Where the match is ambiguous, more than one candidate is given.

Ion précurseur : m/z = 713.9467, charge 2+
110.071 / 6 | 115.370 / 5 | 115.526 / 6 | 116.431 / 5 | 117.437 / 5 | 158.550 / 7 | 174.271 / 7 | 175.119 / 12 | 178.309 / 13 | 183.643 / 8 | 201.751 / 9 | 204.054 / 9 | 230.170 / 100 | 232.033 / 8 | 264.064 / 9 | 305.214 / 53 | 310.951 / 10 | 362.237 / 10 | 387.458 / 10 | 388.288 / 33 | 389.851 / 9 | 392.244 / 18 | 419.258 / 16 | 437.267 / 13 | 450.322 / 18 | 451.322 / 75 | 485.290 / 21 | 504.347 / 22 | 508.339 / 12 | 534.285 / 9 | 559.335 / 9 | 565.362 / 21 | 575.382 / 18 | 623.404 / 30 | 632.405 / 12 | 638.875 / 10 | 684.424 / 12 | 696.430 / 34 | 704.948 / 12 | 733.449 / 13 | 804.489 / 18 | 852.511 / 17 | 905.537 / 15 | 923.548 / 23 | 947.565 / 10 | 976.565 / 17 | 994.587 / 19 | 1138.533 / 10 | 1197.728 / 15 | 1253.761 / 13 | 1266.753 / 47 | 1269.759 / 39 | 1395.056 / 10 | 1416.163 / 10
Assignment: K[+304.2071]AAGTATAK[+304.2071]
Match probability: 70%
Other possibilities: [+304.2071]-KAAGTATAK[+304.2071] [25%]
The doubt is over which residue is modified.
Organism: Mus musculus
Labelled peaks (top candidate): y1 451.322, y3 623.404, y6 852.511, y7 923.548, y8 994.587, b2 504.347, b3 575.382, b4 632.405, b5 733.449, b6 804.489, b7 905.537, b8 976.565, precursor-H2O 2+ 704.948, cleaved tag 305.214

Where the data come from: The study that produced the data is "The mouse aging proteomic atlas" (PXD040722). Organism: Mus musculus. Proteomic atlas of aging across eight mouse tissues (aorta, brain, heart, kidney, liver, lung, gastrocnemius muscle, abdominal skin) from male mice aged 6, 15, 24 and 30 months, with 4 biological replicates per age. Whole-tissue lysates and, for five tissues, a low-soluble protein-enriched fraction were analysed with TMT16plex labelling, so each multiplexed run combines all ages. Recorded for this sample: strain: C57BL/6J; genotype: wild type; mixed in run: ages 6, 15, 24 and 30 months. Enzyme: trypsin. The peptides were measured on Orbitrap Fusion Lumos.